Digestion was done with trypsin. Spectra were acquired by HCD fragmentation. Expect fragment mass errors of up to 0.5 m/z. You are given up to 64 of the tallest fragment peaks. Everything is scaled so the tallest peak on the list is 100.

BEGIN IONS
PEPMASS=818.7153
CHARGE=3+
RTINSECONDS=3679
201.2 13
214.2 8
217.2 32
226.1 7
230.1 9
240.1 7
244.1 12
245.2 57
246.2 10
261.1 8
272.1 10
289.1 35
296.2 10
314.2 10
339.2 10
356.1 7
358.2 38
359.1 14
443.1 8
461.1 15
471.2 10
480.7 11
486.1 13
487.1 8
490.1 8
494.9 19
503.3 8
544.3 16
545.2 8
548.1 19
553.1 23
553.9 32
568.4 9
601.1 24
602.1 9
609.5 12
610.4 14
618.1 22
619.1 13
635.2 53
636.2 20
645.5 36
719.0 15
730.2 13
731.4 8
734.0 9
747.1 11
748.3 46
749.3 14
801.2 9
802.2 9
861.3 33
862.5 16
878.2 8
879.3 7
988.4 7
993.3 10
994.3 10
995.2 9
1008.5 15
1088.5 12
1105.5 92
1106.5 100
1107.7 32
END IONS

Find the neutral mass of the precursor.
(m/z − 1.00728) × 3 = 2453.124 Da.

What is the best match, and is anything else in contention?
{"QINFDEMDNEIPFLLSSGDNR": "confident"}

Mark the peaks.
1105.5 = y10; 635.2 = y6; 748.3 = y7; 289.1 = y2; 861.3 = y8; 553.1 = y10 2+; 636.2 = y6 iso1; 548.1 = y5; 862.5 = y8 iso1; 461.1 = y4; 1008.5 = y9; 749.3 = y7 iso1; 730.2 = b6-NH3 or y7-H2O; 1088.5 = y10-NH3; 747.1 = b6; 272.1 = y2-NH3; 993.3 = b8; 878.2 = b7; 443.1 = y4-H2O; 503.3 = b4; 988.4 = b17-H2O 2+; 356.1 = b3

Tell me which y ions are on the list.
y2, y4, y5, y6, y7, y8, y9 and y10.